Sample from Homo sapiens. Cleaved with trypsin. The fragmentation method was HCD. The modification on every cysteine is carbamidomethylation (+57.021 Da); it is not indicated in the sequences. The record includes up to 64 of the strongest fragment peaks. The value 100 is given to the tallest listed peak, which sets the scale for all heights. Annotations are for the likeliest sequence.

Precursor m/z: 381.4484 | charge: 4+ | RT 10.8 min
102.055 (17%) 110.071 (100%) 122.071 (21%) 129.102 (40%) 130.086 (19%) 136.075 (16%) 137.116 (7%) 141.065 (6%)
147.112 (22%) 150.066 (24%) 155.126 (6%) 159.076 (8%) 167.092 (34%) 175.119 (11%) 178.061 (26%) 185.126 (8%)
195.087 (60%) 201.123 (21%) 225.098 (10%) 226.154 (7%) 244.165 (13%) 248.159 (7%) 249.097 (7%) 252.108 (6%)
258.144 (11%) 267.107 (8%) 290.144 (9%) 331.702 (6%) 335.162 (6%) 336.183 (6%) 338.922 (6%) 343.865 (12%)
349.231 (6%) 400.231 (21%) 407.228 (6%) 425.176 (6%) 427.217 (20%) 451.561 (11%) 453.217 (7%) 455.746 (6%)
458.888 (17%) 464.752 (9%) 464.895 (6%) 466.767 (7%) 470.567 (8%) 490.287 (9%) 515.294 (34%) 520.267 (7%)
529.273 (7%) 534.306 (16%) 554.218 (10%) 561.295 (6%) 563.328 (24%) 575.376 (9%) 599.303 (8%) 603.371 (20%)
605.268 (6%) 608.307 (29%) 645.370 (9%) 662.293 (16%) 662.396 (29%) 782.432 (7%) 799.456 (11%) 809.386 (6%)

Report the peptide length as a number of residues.
13 amino acid residues.

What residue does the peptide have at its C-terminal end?
That is lysine (K).

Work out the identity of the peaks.
110.071 [immonium H], 195.087 [GH internal], 129.102 [y1-H2O], 167.092 [GH-CO internal], 662.396 [y5], 608.307 [y10^2], 563.328 [y4], 147.112 [y1], 400.231 [y6^2], 130.086 [y1-NH3], 102.055 [immonium E], 136.075 [immonium Y], 244.165 [y2], 451.561 [y11^3], 799.456 [y6], 464.752 [y7^2], 645.370 [y5-NH3], 159.076 [GT internal], 599.303 [y10-H2O^2], 267.107 [EH internal], 470.567 [y12^3], 520.267 [y8-H2O^2], 529.273 [y8^2], 249.097 [EH-H2O internal], 226.154 [y2-H2O], 782.432 [y6-NH3], 425.176 [HGTE internal], 338.922 [y11^4], 455.746 [y7-H2O^2], 407.228 [y3], 252.108 [GHG internal], 141.065 [GT-H2O internal], 331.702 [y5^2]

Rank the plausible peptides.
LGHGTEEHVRYPK
Estimated confidence: very strong, 99%